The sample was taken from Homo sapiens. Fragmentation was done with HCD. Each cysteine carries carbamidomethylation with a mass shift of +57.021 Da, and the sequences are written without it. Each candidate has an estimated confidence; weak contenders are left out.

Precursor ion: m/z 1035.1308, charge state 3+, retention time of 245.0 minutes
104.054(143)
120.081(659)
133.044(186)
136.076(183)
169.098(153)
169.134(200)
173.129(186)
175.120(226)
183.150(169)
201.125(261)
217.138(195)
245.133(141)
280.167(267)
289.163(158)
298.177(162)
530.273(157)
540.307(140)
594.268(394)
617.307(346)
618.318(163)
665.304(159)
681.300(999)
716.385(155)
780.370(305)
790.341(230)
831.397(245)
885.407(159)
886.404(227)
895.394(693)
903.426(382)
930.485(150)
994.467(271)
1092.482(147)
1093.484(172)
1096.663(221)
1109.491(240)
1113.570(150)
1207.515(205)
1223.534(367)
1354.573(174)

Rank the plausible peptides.
1) LMSANASDLPLSIECFMNDVDVSGTM[Oxidation]NR - 0.99

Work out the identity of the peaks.
104.054 is imm. M | 120.081 is imm. F | 133.044 is imm. C(cam) | 173.129 is int. LS-CO | 175.120 is y1 | 201.125 is int. LS | 217.138 is a2 | 245.133 is b2 | 280.167 is int. PLS-H2O | 289.163 is y2 | 298.177 is int. PLS | 530.273 is y5-CH4SO | 540.307 is int. PLSIE | 594.268 is y5 | 681.300 is y6 | 780.370 is y7 | 790.341 is b8 | 831.397 is y8-CH4SO | 886.404 is b9-NH3 | 895.394 is y8 | 903.426 is b9 | 994.467 is y9 | 1109.491 is y10 | 1113.570 is b11 | 1223.534 is y11 | 1354.573 is y12

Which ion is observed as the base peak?
m/z 681.300 = y6; the last 6 residues (SGTMNR), charge 1+.